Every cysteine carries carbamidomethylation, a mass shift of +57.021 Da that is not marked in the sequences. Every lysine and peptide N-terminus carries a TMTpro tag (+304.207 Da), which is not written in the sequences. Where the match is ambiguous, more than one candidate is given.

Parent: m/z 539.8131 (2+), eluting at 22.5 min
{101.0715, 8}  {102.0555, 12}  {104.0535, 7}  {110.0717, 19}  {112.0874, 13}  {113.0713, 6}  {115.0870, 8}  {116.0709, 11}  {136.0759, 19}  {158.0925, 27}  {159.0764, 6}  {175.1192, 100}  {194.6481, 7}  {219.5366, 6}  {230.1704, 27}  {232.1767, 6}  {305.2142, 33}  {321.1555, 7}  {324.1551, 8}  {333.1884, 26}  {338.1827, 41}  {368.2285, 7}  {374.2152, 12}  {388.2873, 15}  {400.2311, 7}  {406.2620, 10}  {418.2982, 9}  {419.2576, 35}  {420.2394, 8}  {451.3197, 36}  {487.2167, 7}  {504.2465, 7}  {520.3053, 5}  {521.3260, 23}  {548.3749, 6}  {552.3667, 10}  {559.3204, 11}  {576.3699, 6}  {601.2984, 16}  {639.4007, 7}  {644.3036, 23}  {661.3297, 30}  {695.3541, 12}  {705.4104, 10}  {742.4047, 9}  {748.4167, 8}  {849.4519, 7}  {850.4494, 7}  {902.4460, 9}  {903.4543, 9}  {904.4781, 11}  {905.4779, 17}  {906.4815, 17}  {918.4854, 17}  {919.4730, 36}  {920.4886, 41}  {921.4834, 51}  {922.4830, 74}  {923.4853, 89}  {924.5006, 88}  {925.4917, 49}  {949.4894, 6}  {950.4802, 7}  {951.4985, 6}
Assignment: ITGEQAR (confidence 75%)
Ion assignments: [(175.12, "y1"), (374.22, "y3"), (661.33, "y6"), (418.30, "b1"), (576.37, "b3"), (705.41, "b4"), (158.09, "y1-NH3"), (644.30, "y6-NH3"), (548.37, "a3"), (101.07, "immonium Q"), (102.06, "immonium E"), (112.09, "immonium R-NH3"), (305.21, "whole tag")]

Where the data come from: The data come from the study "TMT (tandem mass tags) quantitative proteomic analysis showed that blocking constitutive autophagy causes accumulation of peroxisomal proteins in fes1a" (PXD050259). Derived from Arabidopsis thaliana. Proteolysis was carried out with trypsin. Instrument = Q Exactive HF; fragmentation = HCD.